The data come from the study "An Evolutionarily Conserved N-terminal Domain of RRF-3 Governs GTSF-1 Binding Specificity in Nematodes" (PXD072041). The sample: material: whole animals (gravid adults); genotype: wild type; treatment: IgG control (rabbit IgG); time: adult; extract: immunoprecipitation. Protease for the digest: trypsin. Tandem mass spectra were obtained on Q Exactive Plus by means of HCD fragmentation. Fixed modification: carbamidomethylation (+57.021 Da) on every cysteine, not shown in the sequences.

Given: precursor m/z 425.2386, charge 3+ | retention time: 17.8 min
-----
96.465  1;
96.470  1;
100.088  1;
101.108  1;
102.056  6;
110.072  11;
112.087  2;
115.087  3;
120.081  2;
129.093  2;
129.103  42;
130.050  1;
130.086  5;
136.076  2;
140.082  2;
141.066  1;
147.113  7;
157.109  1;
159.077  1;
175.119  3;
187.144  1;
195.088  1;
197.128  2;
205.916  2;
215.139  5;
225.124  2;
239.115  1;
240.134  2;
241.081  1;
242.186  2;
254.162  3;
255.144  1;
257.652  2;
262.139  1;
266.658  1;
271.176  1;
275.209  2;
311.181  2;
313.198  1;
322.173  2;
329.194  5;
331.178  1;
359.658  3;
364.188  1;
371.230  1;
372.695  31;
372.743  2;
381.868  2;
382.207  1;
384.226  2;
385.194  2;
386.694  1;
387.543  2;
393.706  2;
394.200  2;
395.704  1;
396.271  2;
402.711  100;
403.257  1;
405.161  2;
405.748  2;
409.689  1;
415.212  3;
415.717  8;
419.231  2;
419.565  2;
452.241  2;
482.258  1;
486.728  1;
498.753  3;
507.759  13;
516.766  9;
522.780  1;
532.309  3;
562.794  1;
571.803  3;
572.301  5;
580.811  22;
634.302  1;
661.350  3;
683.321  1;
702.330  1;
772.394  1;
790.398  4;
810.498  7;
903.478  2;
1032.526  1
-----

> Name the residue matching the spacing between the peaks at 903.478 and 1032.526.
The spacing of 129.048 matches glutamate (E), whose residue mass is 129.043.

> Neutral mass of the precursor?
The neutral mass is 1272.694 Da, from (m/z − 1.00728) × 3.

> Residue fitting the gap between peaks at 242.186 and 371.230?
The distance between the peaks is 129.044, which fits the residue mass of glutamate (E), 129.043.

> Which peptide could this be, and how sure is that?
#1 IKELEEEQKK, very strong

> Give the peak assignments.
101.108 = imm K; 102.056 = imm E; 129.103 = y1-H2O; 130.086 = y1-NH3; 147.113 = y1; 242.186 = b2; 257.652 = y4-H2O 2+; 266.658 = y4 2+; 275.209 = y2; 322.173 = y5-H2O 2+; 331.178 = y5 2+; 371.230 = b3; 386.694 = y6-H2O 2+; 387.543 = y9 3+; 395.704 = y6 2+; 419.231 = p-H2O 3+; 419.565 = p-NH3 3+; 452.241 = y7 2+; 507.759 = y8-H2O 2+; 516.766 = y8 2+; 532.309 = y4; 571.803 = y9-H2O 2+; 572.301 = y9-NH3 2+; 580.811 = y9 2+; 661.350 = y5; 772.394 = y6-H2O; 790.398 = y6; 903.478 = y7; 1032.526 = y8